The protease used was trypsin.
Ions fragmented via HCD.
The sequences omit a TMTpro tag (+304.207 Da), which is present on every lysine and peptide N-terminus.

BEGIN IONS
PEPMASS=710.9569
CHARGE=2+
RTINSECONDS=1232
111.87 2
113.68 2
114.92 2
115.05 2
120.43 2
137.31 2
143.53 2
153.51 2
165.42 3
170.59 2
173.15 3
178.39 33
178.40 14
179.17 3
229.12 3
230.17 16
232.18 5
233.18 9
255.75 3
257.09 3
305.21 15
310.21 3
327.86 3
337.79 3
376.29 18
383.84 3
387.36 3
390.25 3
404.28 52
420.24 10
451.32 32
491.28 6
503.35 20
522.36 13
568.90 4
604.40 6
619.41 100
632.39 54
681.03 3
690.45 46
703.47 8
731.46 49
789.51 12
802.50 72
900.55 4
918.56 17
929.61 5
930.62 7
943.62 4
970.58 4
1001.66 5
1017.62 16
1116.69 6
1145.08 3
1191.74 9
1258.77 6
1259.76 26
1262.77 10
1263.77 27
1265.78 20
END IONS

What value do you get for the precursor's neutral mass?
1419.899 Da, where the mass equals 2 times (m/z − 1.00728).

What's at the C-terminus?
Lysine, i.e. K.

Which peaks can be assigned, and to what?
451.32  y1+
522.36  y2+
619.41  y3+
690.45  y4+
789.51  y5+
918.56  y6+
1017.62  y7+
404.28  b1+
503.35  b2+
632.39  b3+
731.46  b4+
802.50  b5+
900.55  y6-H2O+
376.29  a1+
604.40  a3+
703.47  a4+
229.12  internal-VE
305.21  tag ion

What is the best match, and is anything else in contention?
VVEVAPAK (99%)

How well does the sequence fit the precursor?
theoretical_mz=710.9546; error=+3.2 ppm.

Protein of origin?
Pyruvate carboxylase 1 (PYC1, P11154), residues 258 to 265; it is shared, with other genes numbering 1.

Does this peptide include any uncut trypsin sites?
No.

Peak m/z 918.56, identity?
The signal at m/z 918.56 corresponds to y6+, namely the last 6 residues (EVAPAK), charge 1+.